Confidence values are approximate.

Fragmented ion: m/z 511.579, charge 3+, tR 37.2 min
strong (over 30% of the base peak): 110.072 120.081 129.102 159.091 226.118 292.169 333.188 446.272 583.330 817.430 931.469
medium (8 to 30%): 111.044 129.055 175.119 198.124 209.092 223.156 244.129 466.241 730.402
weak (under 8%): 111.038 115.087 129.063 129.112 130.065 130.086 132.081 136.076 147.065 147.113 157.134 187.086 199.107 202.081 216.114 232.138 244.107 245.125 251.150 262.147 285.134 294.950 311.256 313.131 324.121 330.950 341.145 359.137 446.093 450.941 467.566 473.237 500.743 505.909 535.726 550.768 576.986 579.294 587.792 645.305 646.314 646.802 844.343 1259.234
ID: N(+0.98)KDGWNSFHIASR [high, 99%]
Elemental formula: C67H97N21O21
Calculated monoisotopic mass: 1531.7168 Da
Intensity explained: 68%
Backbone bonds with an ion: 10 of 12
Taxon: Homo sapiens
Fragment matches:
110.072  Imm-H
120.081  Imm-F
159.091  Imm-W
175.119  y1
202.081  int. NS
216.114  int. GW-CO
223.156  int. HI-CO
226.118  b2-H2O
244.107  int. GW
244.129  b2
245.125  y2-NH3
251.150  int. HI
285.134  int. FH
292.169  y5++
333.188  y3
341.145  b3-H2O
359.137  int. DGW
446.272  y4
466.241  y8++
473.237  y12+++
505.909  precursor-NH3+++
535.726  b9-NH3++
550.768  y9-NH3++
583.330  y5
587.792  y10++
645.305  y11++
730.402  y6
817.430  y7
931.469  y8

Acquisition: Species: Homo sapiens. Cleavage enzyme: trypsin. These are HCD spectra.